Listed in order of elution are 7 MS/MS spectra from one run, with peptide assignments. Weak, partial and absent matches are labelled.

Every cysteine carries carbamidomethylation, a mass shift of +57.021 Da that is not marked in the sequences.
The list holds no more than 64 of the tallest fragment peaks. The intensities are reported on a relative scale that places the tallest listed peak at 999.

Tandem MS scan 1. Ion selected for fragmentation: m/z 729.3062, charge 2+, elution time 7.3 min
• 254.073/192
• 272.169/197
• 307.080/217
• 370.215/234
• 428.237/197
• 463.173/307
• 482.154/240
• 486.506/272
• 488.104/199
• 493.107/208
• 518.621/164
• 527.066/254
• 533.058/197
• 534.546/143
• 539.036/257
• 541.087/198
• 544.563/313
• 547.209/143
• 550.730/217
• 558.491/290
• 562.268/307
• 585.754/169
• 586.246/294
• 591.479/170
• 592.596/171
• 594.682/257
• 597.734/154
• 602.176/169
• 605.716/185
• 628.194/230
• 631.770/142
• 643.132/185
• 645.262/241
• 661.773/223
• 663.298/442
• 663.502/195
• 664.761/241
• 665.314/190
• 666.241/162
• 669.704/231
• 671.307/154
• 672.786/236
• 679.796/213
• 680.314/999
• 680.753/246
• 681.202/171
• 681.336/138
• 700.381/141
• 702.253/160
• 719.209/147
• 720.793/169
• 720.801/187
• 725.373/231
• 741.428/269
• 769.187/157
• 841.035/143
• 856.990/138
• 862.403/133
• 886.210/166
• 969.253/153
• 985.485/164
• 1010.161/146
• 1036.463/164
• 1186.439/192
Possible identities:
#1 NSSSSSSPS[+79.9663]ERPR, 20%
#2 NSSSSSS[+79.9663]PSERPR, 10%
#3 NS[+79.9663]SSSSSPSERPR, 5%
#4 NSSS[+79.9663]SSSPSERPR, 5%
Fragment assignments for the leading candidate:
• 254.073/192 [?]
• 272.169/197 [y2]
• 307.080/217 [?]
• 370.215/234 [?]
• 428.237/197 [?]
• 463.173/307 [b5]
• 482.154/240 [?]
• 486.506/272 [?]
• 488.104/199 [?]
• 493.107/208 [?]
• 518.621/164 [?]
• 527.066/254 [?]
• 533.058/197 [?]
• 534.546/143 [?]
• 539.036/257 [?]
• 541.087/198 [?]
• 544.563/313 [?]
• 547.209/143 [?]
• 550.730/217 [?]
• 558.491/290 [?]
• 562.268/307 [?]
• 585.754/169 [?]
• 586.246/294 [?]
• 591.479/170 [?]
• 592.596/171 [?]
• 594.682/257 [?]
• 597.734/154 [?]
• 602.176/169 [?]
• 605.716/185 [?]
• 628.194/230 [?]
• 631.770/142 [?]
• 643.132/185 [?]
• 645.262/241 [?]
• 661.773/223 [?]
• 663.298/442 [?]
• 663.502/195 [?]
• 664.761/241 [?]
• 665.314/190 [?]
• 666.241/162 [?]
• 669.704/231 [?]
• 671.307/154 [?]
• 672.786/236 [?]
• 679.796/213 [?]
• 680.314/999 [p-H3PO4++]
• 680.753/246 [?]
• 681.202/171 [?]
• 681.336/138 [?]
• 700.381/141 [?]
• 702.253/160 [?]
• 719.209/147 [?]
• 720.793/169 [p-NH3++]
• 720.801/187 [?]
• 725.373/231 [?]
• 741.428/269 [?]
• 769.187/157 [?]
• 841.035/143 [?]
• 856.990/138 [?]
• 862.403/133 [?]
• 886.210/166 [?]
• 969.253/153 [?]
• 985.485/164 [?]
• 1010.161/146 [?]
• 1036.463/164 [?]
• 1186.439/192 [b11]

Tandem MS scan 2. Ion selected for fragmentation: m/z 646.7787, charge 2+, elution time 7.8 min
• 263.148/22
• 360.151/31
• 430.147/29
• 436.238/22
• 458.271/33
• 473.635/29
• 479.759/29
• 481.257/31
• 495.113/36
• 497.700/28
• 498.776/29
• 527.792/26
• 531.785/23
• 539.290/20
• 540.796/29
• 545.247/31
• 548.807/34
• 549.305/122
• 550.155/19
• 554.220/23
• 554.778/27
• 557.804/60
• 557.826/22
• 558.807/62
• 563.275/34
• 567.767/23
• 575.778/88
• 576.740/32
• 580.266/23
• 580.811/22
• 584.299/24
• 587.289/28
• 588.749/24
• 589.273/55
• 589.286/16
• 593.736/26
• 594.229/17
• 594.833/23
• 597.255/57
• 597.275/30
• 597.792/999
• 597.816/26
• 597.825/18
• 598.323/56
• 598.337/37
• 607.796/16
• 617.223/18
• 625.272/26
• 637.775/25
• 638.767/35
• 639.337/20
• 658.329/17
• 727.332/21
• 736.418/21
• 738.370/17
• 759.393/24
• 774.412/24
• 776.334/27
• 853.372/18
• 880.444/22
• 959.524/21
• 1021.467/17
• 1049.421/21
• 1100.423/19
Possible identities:
#1 S[+79.9663]RSRTS[+79.9663]PVSR, 40%
#2 SRS[+79.9663]RTS[+79.9663]PVSR, 30%
#3 SRSRT[+79.9663]S[+79.9663]PVSR, 15%
Species: Homo sapiens
Fragment assignments for the leading candidate:
• 263.148/22 [?]
• 360.151/31 [?]
• 430.147/29 [?]
• 436.238/22 [y8-H3PO4++]
• 458.271/33 [y4]
• 473.635/29 [?]
• 479.759/29 [?]
• 481.257/31 [?]
• 495.113/36 [?]
• 497.700/28 [?]
• 498.776/29 [?]
• 527.792/26 [?]
• 531.785/23 [?]
• 539.290/20 [?]
• 540.796/29 [?]
• 545.247/31 [?]
• 548.807/34 [?]
• 549.305/122 [?]
• 550.155/19 [?]
• 554.220/23 [?]
• 554.778/27 [?]
• 557.804/60 [?]
• 557.826/22 [?]
• 558.807/62 [?]
• 563.275/34 [y9++]
• 567.767/23 [?]
• 575.778/88 [?]
• 576.740/32 [?]
• 580.266/23 [?]
• 580.811/22 [?]
• 584.299/24 [?]
• 587.289/28 [?]
• 588.749/24 [?]
• 589.273/55 [?]
• 589.286/16 [?]
• 593.736/26 [?]
• 594.229/17 [?]
• 594.833/23 [?]
• 597.255/57 [?]
• 597.275/30 [?]
• 597.792/999 [p-H3PO4++]
• 597.816/26 [?]
• 597.825/18 [?]
• 598.323/56 [?]
• 598.337/37 [?]
• 607.796/16 [?]
• 617.223/18 [?]
• 625.272/26 [y5]
• 637.775/25 [p-H2O++]
• 638.767/35 [?]
• 639.337/20 [?]
• 658.329/17 [?]
• 727.332/21 [?]
• 736.418/21 [?]
• 738.370/17 [?]
• 759.393/24 [?]
• 774.412/24 [?]
• 776.334/27 [?]
• 853.372/18 [?]
• 880.444/22 [?]
• 959.524/21 [?]
• 1021.467/17 [?]
• 1049.421/21 [?]
• 1100.423/19 [b9-H2O]

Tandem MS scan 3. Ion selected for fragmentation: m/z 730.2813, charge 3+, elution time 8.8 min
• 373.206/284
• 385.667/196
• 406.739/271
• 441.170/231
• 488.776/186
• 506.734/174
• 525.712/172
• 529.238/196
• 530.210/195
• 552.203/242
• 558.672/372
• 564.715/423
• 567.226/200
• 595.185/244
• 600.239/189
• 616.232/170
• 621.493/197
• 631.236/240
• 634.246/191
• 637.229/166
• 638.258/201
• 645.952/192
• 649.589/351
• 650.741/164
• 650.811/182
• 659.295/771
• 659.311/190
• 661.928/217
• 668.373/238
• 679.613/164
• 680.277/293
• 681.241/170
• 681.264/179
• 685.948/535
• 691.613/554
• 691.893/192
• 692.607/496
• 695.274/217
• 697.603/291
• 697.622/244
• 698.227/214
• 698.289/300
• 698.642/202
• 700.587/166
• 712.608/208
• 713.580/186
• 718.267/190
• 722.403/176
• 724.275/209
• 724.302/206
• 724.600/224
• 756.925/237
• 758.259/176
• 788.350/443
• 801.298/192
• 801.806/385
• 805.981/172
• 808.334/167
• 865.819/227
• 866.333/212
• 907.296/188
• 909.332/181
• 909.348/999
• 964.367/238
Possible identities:
#1 ENQSEGKGSDS[+79.9663]DSEGDNPEK, 55%
#2 ENQSEGKGSDSDS[+79.9663]EGDNPEK, 15%
#3 ENQSEGKGS[+79.9663]DSDSEGDNPEK, 15%
Species: Homo sapiens
Fragment assignments for the leading candidate:
• 373.206/284 [y3]
• 385.667/196 [y7-H2O++]
• 406.739/271 [?]
• 441.170/231 [b4-H2O]
• 488.776/186 [?]
• 506.734/174 [?]
• 525.712/172 [?]
• 529.238/196 [?]
• 530.210/195 [y10-H3PO4++]
• 552.203/242 [?]
• 558.672/372 [?]
• 564.715/423 [?]
• 567.226/200 [?]
• 595.185/244 [?]
• 600.239/189 [?]
• 616.232/170 [?]
• 621.493/197 [?]
• 631.236/240 [y12-H3PO4++]
• 634.246/191 [?]
• 637.229/166 [?]
• 638.258/201 [?]
• 645.952/192 [?]
• 649.589/351 [?]
• 650.741/164 [?]
• 650.811/182 [?]
• 659.295/771 [y6]
• 659.311/190 [?]
• 661.928/217 [?]
• 668.373/238 [?]
• 679.613/164 [?]
• 680.277/293 [?]
• 681.241/170 [?]
• 681.264/179 [?]
• 685.948/535 [?]
• 691.613/554 [?]
• 691.893/192 [?]
• 692.607/496 [?]
• 695.274/217 [?]
• 697.603/291 [?]
• 697.622/244 [?]
• 698.227/214 [?]
• 698.289/300 [?]
• 698.642/202 [?]
• 700.587/166 [?]
• 712.608/208 [?]
• 713.580/186 [?]
• 718.267/190 [?]
• 722.403/176 [?]
• 724.275/209 [p-H2O+++]
• 724.302/206 [?]
• 724.600/224 [p-NH3+++]
• 756.925/237 [?]
• 758.259/176 [?]
• 788.350/443 [?]
• 801.298/192 [y15++]
• 801.806/385 [?]
• 805.981/172 [?]
• 808.334/167 [?]
• 865.819/227 [y16++]
• 866.333/212 [?]
• 907.296/188 [?]
• 909.332/181 [y17++]
• 909.348/999 [?]
• 964.367/238 [y18-H2O++]

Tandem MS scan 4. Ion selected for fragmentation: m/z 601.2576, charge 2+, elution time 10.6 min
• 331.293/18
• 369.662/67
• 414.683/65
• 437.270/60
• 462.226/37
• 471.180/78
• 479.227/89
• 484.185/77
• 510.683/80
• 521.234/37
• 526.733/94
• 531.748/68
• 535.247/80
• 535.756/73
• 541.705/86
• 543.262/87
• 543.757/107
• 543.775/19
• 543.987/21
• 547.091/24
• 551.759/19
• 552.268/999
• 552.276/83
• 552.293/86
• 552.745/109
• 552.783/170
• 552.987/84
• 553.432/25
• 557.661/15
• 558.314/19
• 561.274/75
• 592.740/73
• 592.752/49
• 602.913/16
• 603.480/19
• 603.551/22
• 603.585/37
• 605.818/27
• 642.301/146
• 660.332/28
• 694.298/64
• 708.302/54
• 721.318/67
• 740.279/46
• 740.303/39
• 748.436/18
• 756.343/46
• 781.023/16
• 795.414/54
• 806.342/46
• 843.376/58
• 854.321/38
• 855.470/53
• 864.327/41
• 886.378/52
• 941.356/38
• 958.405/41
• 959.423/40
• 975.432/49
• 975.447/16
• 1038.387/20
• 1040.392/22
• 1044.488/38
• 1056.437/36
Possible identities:
#1 RAVS[+79.9663]MDNSNK, 90%
Chemical formula: C43H77N16O20PS
Error: +4.0 ppm
Species: Homo sapiens
Order taken from the database: R1-S4, M5-D6, N9-K10
Fragment assignments:
• 331.293/18 [?]
• 369.662/67 [?]
• 414.683/65 [?]
• 437.270/60 [?]
• 462.226/37 [y4]
• 471.180/78 [b8++]
• 479.227/89 [?]
• 484.185/77 [?]
• 510.683/80 [?]
• 521.234/37 [?]
• 526.733/94 [?]
• 531.748/68 [?]
• 535.247/80 [?]
• 535.756/73 [?]
• 541.705/86 [?]
• 543.262/87 [?]
• 543.757/107 [?]
• 543.775/19 [?]
• 543.987/21 [?]
• 547.091/24 [?]
• 551.759/19 [?]
• 552.268/999 [p-H3PO4++]
• 552.276/83 [?]
• 552.293/86 [?]
• 552.745/109 [?]
• 552.783/170 [?]
• 552.987/84 [?]
• 553.432/25 [?]
• 557.661/15 [?]
• 558.314/19 [?]
• 561.274/75 [?]
• 592.740/73 [p-NH3++]
• 592.752/49 [?]
• 602.913/16 [?]
• 603.480/19 [?]
• 603.551/22 [?]
• 603.585/37 [?]
• 605.818/27 [?]
• 642.301/146 [b6-H3PO4]
• 660.332/28 [?]
• 694.298/64 [?]
• 708.302/54 [y6]
• 721.318/67 [?]
• 740.279/46 [b6]
• 740.303/39 [?]
• 748.436/18 [?]
• 756.343/46 [b7-H3PO4]
• 781.023/16 [?]
• 795.414/54 [?]
• 806.342/46 [?]
• 843.376/58 [b8-H3PO4]
• 854.321/38 [b7]
• 855.470/53 [?]
• 864.327/41 [?]
• 886.378/52 [?]
• 941.356/38 [b8]
• 958.405/41 [?]
• 959.423/40 [?]
• 975.432/49 [?]
• 975.447/16 [?]
• 1038.387/20 [?]
• 1040.392/22 [?]
• 1044.488/38 [?]
• 1056.437/36 [?]

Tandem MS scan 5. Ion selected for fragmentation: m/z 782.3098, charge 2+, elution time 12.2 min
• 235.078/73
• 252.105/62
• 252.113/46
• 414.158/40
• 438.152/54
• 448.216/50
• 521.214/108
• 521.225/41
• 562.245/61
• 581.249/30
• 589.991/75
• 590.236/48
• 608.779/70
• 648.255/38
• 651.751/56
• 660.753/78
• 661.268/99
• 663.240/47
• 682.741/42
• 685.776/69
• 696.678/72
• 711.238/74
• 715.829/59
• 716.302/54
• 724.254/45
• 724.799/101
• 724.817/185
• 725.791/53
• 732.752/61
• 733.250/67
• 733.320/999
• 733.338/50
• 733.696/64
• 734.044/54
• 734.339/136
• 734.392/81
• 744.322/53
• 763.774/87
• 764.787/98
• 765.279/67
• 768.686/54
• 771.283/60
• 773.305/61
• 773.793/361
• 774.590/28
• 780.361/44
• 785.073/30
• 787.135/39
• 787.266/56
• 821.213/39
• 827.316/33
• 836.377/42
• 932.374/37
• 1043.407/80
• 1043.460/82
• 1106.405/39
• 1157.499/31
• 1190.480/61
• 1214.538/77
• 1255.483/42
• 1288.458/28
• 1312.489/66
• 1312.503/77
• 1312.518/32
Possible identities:
#1 NHGPDSGIGS[+79.9663]DNGEK, 55%
#2 NHGPDS[+79.9663]GIGSDNGEK, 30%
Species: Homo sapiens
Fragment assignments for the leading candidate:
• 235.078/73 [b2-NH3]
• 252.105/62 [?]
• 252.113/46 [b2]
• 414.158/40 [?]
• 438.152/54 [?]
• 448.216/50 [?]
• 521.214/108 [b5]
• 521.225/41 [?]
• 562.245/61 [y5]
• 581.249/30 [?]
• 589.991/75 [?]
• 590.236/48 [b6-H2O]
• 608.779/70 [?]
• 648.255/38 [y13-NH3++]
• 651.751/56 [?]
• 660.753/78 [?]
• 661.268/99 [?]
• 663.240/47 [?]
• 682.741/42 [?]
• 685.776/69 [?]
• 696.678/72 [?]
• 711.238/74 [y6-H2O]
• 715.829/59 [?]
• 716.302/54 [?]
• 724.254/45 [?]
• 724.799/101 [?]
• 724.817/185 [?]
• 725.791/53 [?]
• 732.752/61 [?]
• 733.250/67 [?]
• 733.320/999 [p-H3PO4++]
• 733.338/50 [?]
• 733.696/64 [?]
• 734.044/54 [?]
• 734.339/136 [?]
• 734.392/81 [?]
• 744.322/53 [?]
• 763.774/87 [?]
• 764.787/98 [?]
• 765.279/67 [?]
• 768.686/54 [?]
• 771.283/60 [?]
• 773.305/61 [p-H2O++]
• 773.793/361 [p-NH3++]
• 774.590/28 [?]
• 780.361/44 [?]
• 785.073/30 [?]
• 787.135/39 [?]
• 787.266/56 [?]
• 821.213/39 [?]
• 827.316/33 [?]
• 836.377/42 [?]
• 932.374/37 [?]
• 1043.407/80 [y10]
• 1043.460/82 [?]
• 1106.405/39 [?]
• 1157.499/31 [y12-H3PO4]
• 1190.480/61 [b13-H3PO4]
• 1214.538/77 [y13-H3PO4]
• 1255.483/42 [y12]
• 1288.458/28 [b13]
• 1312.489/66 [?]
• 1312.503/77 [y13]
• 1312.518/32 [?]

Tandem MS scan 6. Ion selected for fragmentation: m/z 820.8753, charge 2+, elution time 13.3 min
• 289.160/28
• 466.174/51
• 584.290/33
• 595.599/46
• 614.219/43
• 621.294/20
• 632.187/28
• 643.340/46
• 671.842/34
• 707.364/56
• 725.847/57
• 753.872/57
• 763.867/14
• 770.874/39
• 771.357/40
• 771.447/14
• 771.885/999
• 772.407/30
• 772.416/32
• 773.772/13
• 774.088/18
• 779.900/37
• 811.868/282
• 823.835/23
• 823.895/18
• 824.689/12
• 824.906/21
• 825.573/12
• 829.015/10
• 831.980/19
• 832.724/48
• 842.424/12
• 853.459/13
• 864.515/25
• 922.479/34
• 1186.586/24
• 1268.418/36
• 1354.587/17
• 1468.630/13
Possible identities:
#1 EAASQRPLS[+79.9663]SSASNR, 75%
#2 EAAS[+79.9663]QRPLSSSASNR, 5%
Fragment assignments for the leading candidate:
• 289.160/28 [y2]
• 466.174/51 [?]
• 584.290/33 [b12-H3PO4++]
• 595.599/46 [?]
• 614.219/43 [?]
• 621.294/20 [y6]
• 632.187/28 [?]
• 643.340/46 [?]
• 671.842/34 [y13-H3PO4++]
• 707.364/56 [y14-H3PO4++]
• 725.847/57 [?]
• 753.872/57 [?]
• 763.867/14 [?]
• 770.874/39 [?]
• 771.357/40 [?]
• 771.447/14 [?]
• 771.885/999 [p-H3PO4++]
• 772.407/30 [?]
• 772.416/32 [?]
• 773.772/13 [?]
• 774.088/18 [?]
• 779.900/37 [?]
• 811.868/282 [p-H2O++]
• 823.835/23 [?]
• 823.895/18 [?]
• 824.689/12 [?]
• 824.906/21 [?]
• 825.573/12 [?]
• 829.015/10 [?]
• 831.980/19 [?]
• 832.724/48 [?]
• 842.424/12 [?]
• 853.459/13 [b8]
• 864.515/25 [?]
• 922.479/34 [b9-H3PO4]
• 1186.586/24 [?]
• 1268.418/36 [?]
• 1354.587/17 [?]
• 1468.630/13 [?]

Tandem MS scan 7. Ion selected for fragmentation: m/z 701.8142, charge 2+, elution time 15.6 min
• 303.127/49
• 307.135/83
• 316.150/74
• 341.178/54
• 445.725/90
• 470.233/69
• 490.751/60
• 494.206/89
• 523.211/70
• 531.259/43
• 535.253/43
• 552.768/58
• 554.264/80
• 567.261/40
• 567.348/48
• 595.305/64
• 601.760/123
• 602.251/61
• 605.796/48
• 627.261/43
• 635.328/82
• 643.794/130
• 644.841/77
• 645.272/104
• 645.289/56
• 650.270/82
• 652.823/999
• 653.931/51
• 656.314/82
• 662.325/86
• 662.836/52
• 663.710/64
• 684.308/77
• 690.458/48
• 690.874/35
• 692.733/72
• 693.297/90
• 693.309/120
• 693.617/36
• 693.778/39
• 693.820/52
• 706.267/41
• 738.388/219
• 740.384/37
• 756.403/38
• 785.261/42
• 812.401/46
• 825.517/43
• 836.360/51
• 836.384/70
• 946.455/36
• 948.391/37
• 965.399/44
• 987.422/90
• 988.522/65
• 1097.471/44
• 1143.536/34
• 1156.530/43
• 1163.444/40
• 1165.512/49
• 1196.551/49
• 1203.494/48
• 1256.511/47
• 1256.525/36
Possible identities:
#1 LSSAGPRS[+79.9663]PYCK, 95%
Chemical formula: C56H92N17O21PS
Error: +1.9 ppm
Species: Homo sapiens
Order taken from the database: S3-G5, P6-S8, P9-C11
Fragment assignments:
• 303.127/49 [?]
• 307.135/83 [?]
• 316.150/74 [?]
• 341.178/54 [b4-H2O]
• 445.725/90 [?]
• 470.233/69 [?]
• 490.751/60 [?]
• 494.206/89 [y7++]
• 523.211/70 [?]
• 531.259/43 [?]
• 535.253/43 [?]
• 552.768/58 [y10-H3PO4++]
• 554.264/80 [?]
• 567.261/40 [y4]
• 567.348/48 [?]
• 595.305/64 [?]
• 601.760/123 [y10++]
• 602.251/61 [?]
• 605.796/48 [?]
• 627.261/43 [?]
• 635.328/82 [?]
• 643.794/130 [?]
• 644.841/77 [?]
• 645.272/104 [y11++]
• 645.289/56 [?]
• 650.270/82 [?]
• 652.823/999 [p-H3PO4++]
• 653.931/51 [?]
• 656.314/82 [?]
• 662.325/86 [?]
• 662.836/52 [?]
• 663.710/64 [?]
• 684.308/77 [?]
• 690.458/48 [?]
• 690.874/35 [?]
• 692.733/72 [?]
• 693.297/90 [p-NH3++]
• 693.309/120 [?]
• 693.617/36 [?]
• 693.778/39 [?]
• 693.820/52 [?]
• 706.267/41 [?]
• 738.388/219 [b8-H3PO4]
• 740.384/37 [?]
• 756.403/38 [?]
• 785.261/42 [?]
• 812.401/46 [?]
• 825.517/43 [?]
• 836.360/51 [b8]
• 836.384/70 [?]
• 946.455/36 [y8-H3PO4]
• 948.391/37 [?]
• 965.399/44 [?]
• 987.422/90 [y7]
• 988.522/65 [?]
• 1097.471/44 [y9-H2O]
• 1143.536/34 [?]
• 1156.530/43 [?]
• 1163.444/40 [?]
• 1165.512/49 [?]
• 1196.551/49 [?]
• 1203.494/48 [?]
• 1256.511/47 [b11]
• 1256.525/36 [?]

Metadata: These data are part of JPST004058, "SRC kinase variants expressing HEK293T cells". Derived from Homo sapiens. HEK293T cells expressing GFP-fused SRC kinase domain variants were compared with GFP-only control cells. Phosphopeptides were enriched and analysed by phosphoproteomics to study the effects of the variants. Lysate digested with EasyPep Mini kit; phosphopeptides enriched with High-Select TiO2 kit; LC-MS/MS. Sample conditions: strain: HEK293T; material: cell lysate; extract: TiO2 phosphopeptide enrichment. The digest was prepared with trypsin.